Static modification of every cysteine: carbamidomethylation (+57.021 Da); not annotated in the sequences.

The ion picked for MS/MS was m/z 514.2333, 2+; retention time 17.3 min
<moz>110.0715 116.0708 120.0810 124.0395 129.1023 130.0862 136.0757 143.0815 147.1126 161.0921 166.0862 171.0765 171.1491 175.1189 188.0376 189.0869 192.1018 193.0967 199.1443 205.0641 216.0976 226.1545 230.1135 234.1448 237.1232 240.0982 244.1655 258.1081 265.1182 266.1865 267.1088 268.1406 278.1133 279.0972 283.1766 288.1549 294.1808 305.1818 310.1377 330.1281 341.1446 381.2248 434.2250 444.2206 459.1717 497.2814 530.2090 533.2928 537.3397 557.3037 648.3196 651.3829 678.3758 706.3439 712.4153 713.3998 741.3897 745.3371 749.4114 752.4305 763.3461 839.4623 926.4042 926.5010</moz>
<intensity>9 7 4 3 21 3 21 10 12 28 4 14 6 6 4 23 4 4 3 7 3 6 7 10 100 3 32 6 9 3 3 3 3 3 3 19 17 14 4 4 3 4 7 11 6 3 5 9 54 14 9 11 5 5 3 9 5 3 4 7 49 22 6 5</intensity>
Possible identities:
* TYDDVEASK, secure
Mods: none
Elemental formula: C43H66N10O19
Bond coverage: 8 of 8
Precursor neutral mass: 1026.452 Da
Stretches of unproven order: none
Peak identities: 129.1023: y1-H2O+, 130.0862: y1-NH3+, 136.0757: Imm-Y, 147.1126: y1+, 234.1448: y2+, 237.1232: a2+, 265.1182: b2+, 288.1549: y3-NH3+, 305.1818: y3+, 330.1281: DDV internal, 434.2250: y4+, 459.1717: DDVE internal, 533.2928: y5+, 648.3196: y6+, 745.3371: y7-H2O+, 763.3461: y7+, 926.4042: y8+
Probable co-eluting peptide: TSSTNPPVPK, charge 2, m/z 514.28; its peaks: 189.0869: b2+, 244.1655: y2+, 537.3397: y5+, 651.3829: y6+, 752.4305: y7+, 839.4623: y8+

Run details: The origin of the sample is Phaffia rhodozyma. Experimental condition: strain: CBS 6938; material: cells; time: 12 h culture; extract: K-ε-GG ubiquitin remnant peptide enrichment. Cleavage enzyme: trypsin. Peptides were fragmented with HCD and the spectra were recorded on Q Exactive HF-X.